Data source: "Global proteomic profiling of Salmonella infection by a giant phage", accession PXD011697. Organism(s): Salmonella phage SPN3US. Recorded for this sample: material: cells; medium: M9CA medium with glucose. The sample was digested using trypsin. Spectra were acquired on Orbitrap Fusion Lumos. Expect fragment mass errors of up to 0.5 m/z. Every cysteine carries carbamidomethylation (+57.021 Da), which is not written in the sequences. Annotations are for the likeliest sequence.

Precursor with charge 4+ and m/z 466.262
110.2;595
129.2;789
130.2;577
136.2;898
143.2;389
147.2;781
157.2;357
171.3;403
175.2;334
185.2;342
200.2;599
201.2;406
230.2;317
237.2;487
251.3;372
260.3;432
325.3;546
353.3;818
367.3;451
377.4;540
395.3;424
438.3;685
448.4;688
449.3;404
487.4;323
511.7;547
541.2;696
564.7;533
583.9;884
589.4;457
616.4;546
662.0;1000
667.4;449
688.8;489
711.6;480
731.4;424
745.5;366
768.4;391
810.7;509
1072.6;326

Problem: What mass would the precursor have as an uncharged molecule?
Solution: 1861.019 Da. Working: subtract the proton mass 1.00728 from the m/z, then multiply by 4.

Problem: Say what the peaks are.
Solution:
147.2	y1
260.3	y2
616.4	y6
487.4	y9^2+
1072.6	y10
662.0	y12^2+
711.6	y13^2+
541.2	y15^3+
583.9	y17^3+
171.3	b2
745.5	b15^2+
129.2	y1-H2O
143.2	a2
810.7	y8 or y15^2+
110.2	immonium H
136.2	immonium Y

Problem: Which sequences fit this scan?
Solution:
1. LGAAQVHLVYGHGGELLK	99%

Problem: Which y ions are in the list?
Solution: y1, y2, y6, y9, y10, y12, y13, y15 and y17.

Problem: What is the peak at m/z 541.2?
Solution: The peak at m/z 541.2 is assigned to y15^3+, which represents the last 15 residues (AQVHLVYGHGGELLK), charge 3+.